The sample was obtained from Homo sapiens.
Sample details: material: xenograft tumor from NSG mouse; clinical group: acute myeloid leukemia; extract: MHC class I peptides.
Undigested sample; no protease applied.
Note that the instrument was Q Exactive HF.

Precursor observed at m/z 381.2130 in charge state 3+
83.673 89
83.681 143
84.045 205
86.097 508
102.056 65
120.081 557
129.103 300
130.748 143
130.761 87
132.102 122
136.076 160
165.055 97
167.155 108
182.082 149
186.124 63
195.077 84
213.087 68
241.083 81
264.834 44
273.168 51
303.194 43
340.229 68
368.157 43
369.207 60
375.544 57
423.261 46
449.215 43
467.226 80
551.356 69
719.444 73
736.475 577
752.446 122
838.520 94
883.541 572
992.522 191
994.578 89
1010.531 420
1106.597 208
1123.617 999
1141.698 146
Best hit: EEFGKKYKL
P(correct): 99%
Theoretical neutral mass: 1140.6179 Da; Explained intensity: 54%; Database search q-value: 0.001; From protein: Heat shock 70 kDa protein 4 (HSPA4, P34932); Precursor neutral mass: 1140.617 Da; Order not fixed by the main ion series: Y7-K8
What each peak is:
| m/z | ion |
|---|---|
| 736.48 | y6 |
| 883.54 | y7 |
| 120.08 | imm(F) |
| 86.10 | imm(L/I) |
| 1010.53 | b8 |
| 84.05 | imm(E-H2O) |
| 992.52 | b8-H2O |
| 136.08 | imm(Y) |
| 132.10 | y1 |
| 994.58 | y8-H2O |
| 241.08 | b2-H2O |
| 719.44 | y6-NH3 |
| 551.36 | y4 |
| 340.23 | y5++ |
| 102.06 | a1 |
| 186.12 | internal GK |
| 423.26 | y3 |